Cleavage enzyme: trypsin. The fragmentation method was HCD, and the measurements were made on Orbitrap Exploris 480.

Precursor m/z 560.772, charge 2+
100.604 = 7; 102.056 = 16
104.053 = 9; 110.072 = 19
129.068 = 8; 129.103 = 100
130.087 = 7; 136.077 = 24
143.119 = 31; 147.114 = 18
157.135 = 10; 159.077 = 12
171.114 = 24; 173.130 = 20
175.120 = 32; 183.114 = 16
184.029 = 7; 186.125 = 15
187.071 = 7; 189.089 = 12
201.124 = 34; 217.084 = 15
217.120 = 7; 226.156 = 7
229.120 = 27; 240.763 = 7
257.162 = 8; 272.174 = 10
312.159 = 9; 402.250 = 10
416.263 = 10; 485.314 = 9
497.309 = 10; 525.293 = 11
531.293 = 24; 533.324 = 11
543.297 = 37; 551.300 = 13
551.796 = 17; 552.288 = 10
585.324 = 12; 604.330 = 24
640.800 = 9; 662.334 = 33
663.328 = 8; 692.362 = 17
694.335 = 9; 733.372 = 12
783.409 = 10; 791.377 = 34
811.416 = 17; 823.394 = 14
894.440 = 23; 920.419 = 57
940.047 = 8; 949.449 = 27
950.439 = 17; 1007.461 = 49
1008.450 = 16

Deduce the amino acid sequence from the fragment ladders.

The neutral mass calculated from the precursor m/z 560.772 and charge 2+ is 1119.529 Da.

Take water plus a proton (19.018) as the start and read the y series from the C-terminus:
y1 175.120: +156.102 = R
y3 402.250: +227.130 = maybe A + R, or L/I + N, or Q + V; order not shown
y4 531.293: +129.043 = E
y5 662.334: +131.041 = M
y6 791.377: +129.043 = E
y7 920.419: +129.042 = E
y8 1007.461: +87.042 = S
From the end of the y ladder to the whole peptide (MH+): 113.08 = L/I

Partial sequence: LSEEME[227.130 Da]R. L = Leu or Ile.

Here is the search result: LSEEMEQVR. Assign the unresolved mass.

QV weighs 227.127, for the gap of 227.130.
Total: 1119.523 Da calculated, 1119.529 Da from the precursor.

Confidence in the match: almost certain, 99%
Interpreted peaks:
102.056 Imm-E
104.053 Imm-M
173.130 a2
175.120 y1
183.114 b2-18
201.124 b2
257.162 y2-17
312.159 b3-18
402.250 y3
531.293 y4
662.334 y5
791.377 y6
920.419 y7
1007.461 y8